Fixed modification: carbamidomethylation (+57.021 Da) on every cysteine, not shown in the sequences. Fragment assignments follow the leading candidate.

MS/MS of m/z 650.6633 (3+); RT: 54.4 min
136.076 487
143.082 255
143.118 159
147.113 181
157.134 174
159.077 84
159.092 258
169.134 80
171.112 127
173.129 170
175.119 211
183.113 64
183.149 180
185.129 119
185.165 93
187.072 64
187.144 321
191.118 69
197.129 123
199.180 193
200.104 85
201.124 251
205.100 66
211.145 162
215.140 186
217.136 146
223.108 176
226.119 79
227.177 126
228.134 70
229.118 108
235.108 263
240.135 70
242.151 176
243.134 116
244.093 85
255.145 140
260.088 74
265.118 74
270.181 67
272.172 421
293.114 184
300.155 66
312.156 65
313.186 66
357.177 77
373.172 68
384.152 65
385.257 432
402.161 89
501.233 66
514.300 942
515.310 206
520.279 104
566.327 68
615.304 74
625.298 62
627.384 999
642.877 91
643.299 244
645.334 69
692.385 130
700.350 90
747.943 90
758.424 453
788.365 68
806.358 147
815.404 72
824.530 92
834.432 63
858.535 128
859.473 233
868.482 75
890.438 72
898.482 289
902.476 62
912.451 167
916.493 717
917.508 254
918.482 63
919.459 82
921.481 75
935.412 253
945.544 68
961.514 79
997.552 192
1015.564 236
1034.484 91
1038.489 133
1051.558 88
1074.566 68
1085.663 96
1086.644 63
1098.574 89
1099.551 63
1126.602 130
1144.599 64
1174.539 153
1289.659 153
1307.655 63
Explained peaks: y1 (175.12) | y2 (272.17) | y3 (385.26) | y4 (514.30) | y5 (627.38) | y6 (758.42) | y7 (859.47) | y8 (916.49) | y9 (1015.56) | y10 (1144.60) | b2 (143.08) | b3 (200.10) | b5 (402.16) | b9 (935.41) | b10 (1034.48) | y2-NH3 (255.15) | y8-H2O (898.48) | y9-H2O (997.55) | y10-H2O (1126.60) | y11-H2O (1289.66) | y11-H2O 2+ (645.33) | b5-H2O (384.15) | b7-H2O (625.30) | b8-H2O (788.37) | b12-H2O (1174.54) | internal GT (159.08) | internal IP-CO (183.15) | internal DL-CO (201.12) | internal IP (211.15) | internal IE-CO (215.14) | internal DL (229.12) | internal LQ (242.15) | internal IE (243.13) | internal GSD (260.09) | internal YE-CO (265.12) | internal YE (293.11) | internal DLQ (357.18) | internal GSDL (373.17) | immonium Y (136.08)
Rank 1: AAGSDLQYEVGTMIEIPR (0.90)
Modified residues: none
Chemical formula: C84H136N22O29S
Error: +6.0 ppm
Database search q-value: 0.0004
Observed mass: 1948.968 Da
Order not fixed by the main ion series: S4-D5, L6-Y8

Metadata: Digestion: trypsin.